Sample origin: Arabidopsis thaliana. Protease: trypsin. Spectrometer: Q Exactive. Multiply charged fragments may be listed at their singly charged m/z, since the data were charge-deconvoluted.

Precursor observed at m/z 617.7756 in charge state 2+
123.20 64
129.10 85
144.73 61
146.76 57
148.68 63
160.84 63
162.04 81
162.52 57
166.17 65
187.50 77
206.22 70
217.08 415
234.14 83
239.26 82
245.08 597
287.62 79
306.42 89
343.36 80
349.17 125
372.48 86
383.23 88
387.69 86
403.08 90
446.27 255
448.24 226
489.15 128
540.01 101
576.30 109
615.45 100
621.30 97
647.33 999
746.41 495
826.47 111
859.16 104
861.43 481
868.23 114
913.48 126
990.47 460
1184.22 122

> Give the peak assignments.
234.14 = y2 +SK; 349.17 = y3 +D; 448.24 = y4 +V; 576.30 = y5 +Q; 647.33 = y6 +A; 746.41 = y7 +V; 861.43 = y8 +D; 990.47 = y9 +E; 245.08 = b2 +DE; 489.15 = b4 +ED; 129.10 = y1-H2O; 217.08 = a2

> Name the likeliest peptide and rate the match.
* DEEDVAQVDSK - 99%

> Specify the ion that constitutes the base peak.
Peak at m/z 647.33, assigned y6: the last 6 residues (AQVDSK), charge 1+.

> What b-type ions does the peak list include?
b2 and b4.